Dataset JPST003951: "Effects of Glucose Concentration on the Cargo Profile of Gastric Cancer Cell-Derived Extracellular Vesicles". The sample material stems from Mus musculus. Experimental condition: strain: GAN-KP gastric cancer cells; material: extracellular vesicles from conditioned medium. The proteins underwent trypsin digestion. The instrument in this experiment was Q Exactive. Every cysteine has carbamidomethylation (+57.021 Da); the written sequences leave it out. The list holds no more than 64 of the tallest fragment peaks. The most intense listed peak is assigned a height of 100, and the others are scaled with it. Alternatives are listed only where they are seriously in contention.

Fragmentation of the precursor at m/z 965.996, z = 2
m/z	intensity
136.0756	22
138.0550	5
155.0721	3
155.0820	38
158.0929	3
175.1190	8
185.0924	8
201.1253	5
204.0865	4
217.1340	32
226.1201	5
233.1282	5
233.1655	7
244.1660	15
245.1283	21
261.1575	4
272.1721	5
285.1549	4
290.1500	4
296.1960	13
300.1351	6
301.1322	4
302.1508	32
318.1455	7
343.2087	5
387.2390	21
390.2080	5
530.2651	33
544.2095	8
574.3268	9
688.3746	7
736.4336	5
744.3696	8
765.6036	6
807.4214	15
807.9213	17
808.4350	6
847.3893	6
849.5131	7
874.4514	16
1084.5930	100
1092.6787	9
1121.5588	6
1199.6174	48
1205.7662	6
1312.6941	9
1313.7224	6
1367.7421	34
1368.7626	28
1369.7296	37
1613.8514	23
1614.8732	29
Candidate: GPYPFGIDPIWNLATNR
Match confidence: 0.99
Mods: none | Formula: C91H131N23O24 | Calculated mass: 1929.9737 Da | Explained intensity: 65% | Bonds covered: 11 of 16 | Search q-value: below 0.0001 | Species: Mus musculus | Precursor neutral mass: 1929.977 Da | Order not fixed by the main ion series: G1-P2, P4-F5, P9-I10, L13-A14, T15-N16
Fragment assignments:
136.0756	22	imm Y
138.0550	5	?
155.0721	3	?
155.0820	38	b2
158.0929	3	y1-NH3
175.1190	8	y1
185.0924	8	?
201.1253	5	?
204.0865	4	?
217.1340	32	PF-CO internal
226.1201	5	?
233.1282	5	?
233.1655	7	?
244.1660	15	?
245.1283	21	PF internal
261.1575	4	?
272.1721	5	?
285.1549	4	?
290.1500	4	a3
296.1960	13	?
300.1351	6	b3-H2O
301.1322	4	WN internal
302.1508	32	PFG internal
318.1455	7	b3
343.2087	5	?
387.2390	21	?
390.2080	5	y3
530.2651	33	PFGID internal
544.2095	8	?
574.3268	9	y5
688.3746	7	y6
736.4336	5	?
744.3696	8	?
765.6036	6	?
807.4214	15	y14++
807.9213	17	y14++ M+1
808.4350	6	?
847.3893	6	b8
849.5131	7	?
874.4514	16	y7
1084.5930	100	y9
1092.6787	9	?
1121.5588	6	?
1199.6174	48	y10
1205.7662	6	?
1312.6941	9	y11
1313.7224	6	?
1367.7421	34	?
1368.7626	28	?
1369.7296	37	y12
1613.8514	23	y14
1614.8732	29	?